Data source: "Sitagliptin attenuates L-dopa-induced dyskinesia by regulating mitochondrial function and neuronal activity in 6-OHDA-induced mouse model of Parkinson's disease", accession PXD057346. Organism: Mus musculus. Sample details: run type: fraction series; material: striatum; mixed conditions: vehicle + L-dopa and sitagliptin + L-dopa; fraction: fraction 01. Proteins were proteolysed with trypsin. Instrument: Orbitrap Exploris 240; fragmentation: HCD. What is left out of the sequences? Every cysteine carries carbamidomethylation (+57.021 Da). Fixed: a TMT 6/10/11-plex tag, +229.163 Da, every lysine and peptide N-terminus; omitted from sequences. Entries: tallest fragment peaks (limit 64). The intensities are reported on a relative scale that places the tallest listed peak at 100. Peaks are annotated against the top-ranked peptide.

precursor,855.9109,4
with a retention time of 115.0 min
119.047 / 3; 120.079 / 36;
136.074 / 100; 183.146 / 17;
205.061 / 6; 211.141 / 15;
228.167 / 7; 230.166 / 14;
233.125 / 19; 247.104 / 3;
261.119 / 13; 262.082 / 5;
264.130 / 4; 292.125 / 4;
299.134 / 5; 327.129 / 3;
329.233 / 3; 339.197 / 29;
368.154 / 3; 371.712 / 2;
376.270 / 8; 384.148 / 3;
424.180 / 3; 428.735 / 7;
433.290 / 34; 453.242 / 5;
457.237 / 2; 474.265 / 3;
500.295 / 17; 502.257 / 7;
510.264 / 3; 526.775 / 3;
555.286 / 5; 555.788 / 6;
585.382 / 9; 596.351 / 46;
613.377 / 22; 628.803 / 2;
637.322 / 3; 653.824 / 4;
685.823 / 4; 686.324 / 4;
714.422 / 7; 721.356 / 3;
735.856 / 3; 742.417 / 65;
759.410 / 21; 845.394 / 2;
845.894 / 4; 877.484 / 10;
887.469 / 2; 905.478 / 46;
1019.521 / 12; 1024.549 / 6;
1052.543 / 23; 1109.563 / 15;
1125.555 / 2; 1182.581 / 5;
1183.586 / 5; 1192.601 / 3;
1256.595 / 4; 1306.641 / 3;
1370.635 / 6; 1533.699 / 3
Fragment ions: 136.07 = immonium Y, 742.42 = b5, 596.35 = y3, 905.48 = b6, 120.08 = immonium F, 433.29 = y2, 339.20 = int(PLQ), 1052.54 = b7, 613.38 = b4, 759.41 = y4, 233.13 = int(YP-CO), 183.15 = int(PL-CO), 500.30 = b3, 1109.56 = b8, 211.14 = int(PL), 230.17 = tag ion, 261.12 = int(YP), 1019.52 = y6, 877.48 = a6, 585.38 = a4, 376.27 = y1, 714.42 = a5, 502.26 = int(PLQY), 428.74 = y5++, 1370.64 = b11, 205.06 = int(GM(ox)), 1024.55 = a7, 262.08 = int(GM(ox)G), 299.13 = int(YY-CO), 1183.59 = y7 iso1, 1182.58 = y7, 1256.60 = b9, 264.13 = int(QY-CO), 292.13 = int(QY), 368.15 = int(YFG), 384.15 = int(GYY), 1306.64 = b11-CH4SO, 424.18 = int(YYP), 327.13 = int(YY), 1533.70 = b12, 1192.60 = b9-CH4SO, 510.26 = y6++, 329.23 = b1, 887.47 = b6-H2O
Interpretation: VGNIEYFGM(ox)GGYYGFPLQYYPYYGK
Est. probability: 0.99
Mods: oxidation on M9
Theoretical neutral mass: 3419.6619 Da
Share of listed intensity explained: 91%
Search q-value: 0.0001